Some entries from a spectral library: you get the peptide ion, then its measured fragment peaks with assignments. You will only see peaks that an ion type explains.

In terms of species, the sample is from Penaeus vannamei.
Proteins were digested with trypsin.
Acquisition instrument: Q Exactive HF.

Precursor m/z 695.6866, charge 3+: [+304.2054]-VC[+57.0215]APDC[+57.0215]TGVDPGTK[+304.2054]
133.043 115 immonium C(cam)
344.713 299 y4-H2O++
353.722 462 y4++
402.228 105 y5-H2O++
404.275 576 b1
451.312 695 y1
552.361 235 y2
564.307 360 b2
609.383 348 y3
635.343 783 b3
706.434 999 y4
821.462 171 y5
847.420 321 b5
1165.522 114 b8
How sure: 0.99

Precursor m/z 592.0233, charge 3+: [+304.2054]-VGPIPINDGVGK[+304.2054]
129.102 59 int GV-CO
157.097 60 int GV
183.149 341 int PI-CO
211.144 137 int PI
230.077 110 int ND
287.098 86 int NDG
325.186 183 int PIN
376.278 59 a1
404.274 408 b1
440.213 198 int PIND
451.312 248 y1
461.296 445 b2
497.234 88 int PINDG
508.332 999 y2
552.317 62 y8++
558.350 68 b3
607.400 89 y3
643.437 342 a4
664.421 178 y4
671.432 945 b4
779.451 90 y5
853.574 46 a6
881.574 102 b6
893.492 148 y6
1103.628 30 y8
1167.659 85 b9
How sure: 0.99

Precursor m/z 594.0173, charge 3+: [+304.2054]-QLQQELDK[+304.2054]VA
101.071 200 immonium Q
102.055 127 immonium E
189.123 131 y2
305.210 345 tag ion
405.273 46 a1
433.268 999 b1
518.357 70 a2
529.329 43 b2-NH3
546.353 452 b2
621.422 142 y3
647.403 84 int DK[+304.2054]V
661.417 138 int LDK[+304.2054]
674.411 402 b3
736.450 140 y4
790.463 58 int ELDK[+304.2054]
796.465 173 b8++
802.470 167 b4
849.531 110 y5
931.513 216 b5
978.577 47 y6
How sure: 0.99